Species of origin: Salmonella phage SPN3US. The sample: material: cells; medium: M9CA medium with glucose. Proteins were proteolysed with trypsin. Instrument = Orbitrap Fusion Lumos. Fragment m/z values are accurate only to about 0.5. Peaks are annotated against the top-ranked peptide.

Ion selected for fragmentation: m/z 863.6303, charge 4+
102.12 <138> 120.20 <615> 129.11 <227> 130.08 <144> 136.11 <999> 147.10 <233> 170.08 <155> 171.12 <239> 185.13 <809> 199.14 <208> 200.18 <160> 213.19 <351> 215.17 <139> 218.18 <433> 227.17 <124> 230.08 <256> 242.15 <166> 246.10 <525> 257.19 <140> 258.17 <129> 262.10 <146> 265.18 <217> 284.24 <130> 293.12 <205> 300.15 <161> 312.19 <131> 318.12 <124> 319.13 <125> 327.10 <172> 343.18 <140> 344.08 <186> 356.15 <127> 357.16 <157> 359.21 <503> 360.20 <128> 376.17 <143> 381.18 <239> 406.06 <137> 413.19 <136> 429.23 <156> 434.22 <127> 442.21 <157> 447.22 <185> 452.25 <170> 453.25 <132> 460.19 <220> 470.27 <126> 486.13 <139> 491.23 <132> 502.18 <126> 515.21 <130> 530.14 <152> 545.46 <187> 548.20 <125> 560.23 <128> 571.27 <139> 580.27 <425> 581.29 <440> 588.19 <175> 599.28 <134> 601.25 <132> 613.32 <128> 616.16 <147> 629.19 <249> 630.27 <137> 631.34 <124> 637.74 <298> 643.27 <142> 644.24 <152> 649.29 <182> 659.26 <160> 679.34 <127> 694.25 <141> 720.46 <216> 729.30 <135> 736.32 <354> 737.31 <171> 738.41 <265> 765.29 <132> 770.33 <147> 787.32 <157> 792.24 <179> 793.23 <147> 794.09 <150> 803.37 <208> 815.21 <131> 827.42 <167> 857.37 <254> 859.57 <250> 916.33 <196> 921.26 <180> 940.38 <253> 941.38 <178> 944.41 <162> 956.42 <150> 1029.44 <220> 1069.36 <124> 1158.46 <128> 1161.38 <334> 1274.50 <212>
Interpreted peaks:
y1 147.10
y2 218.18
y3 381.18
y4 452.25
y6 580.27
y7 679.34
y8 736.32
y9++ 442.21
y10 940.38
b2 230.08
b6 629.19
b7 792.24
b8 921.26
y1-H2O 129.11
y4-H2O 434.22
b11-H2O 1161.38
a6 601.25
immonium F 120.20
immonium Y 136.11
b6 M+1 630.27
y8 M+1 737.31
y10 M+1 941.38
Peptide call: NDRDGAYESNGDGFGLSATYEYEGFGVGAAYAK
Confidence in the match: probable, 90%
Modifications: none; Molecular formula: C151H211N39O55; Calculated monoisotopic mass: 3450.4913 Da; Mass error: +0.2 ppm; Bonds covered: 13 of 32; Residues the ladder does not order: N1-D2, R3-A6, S9-E23, G28-A29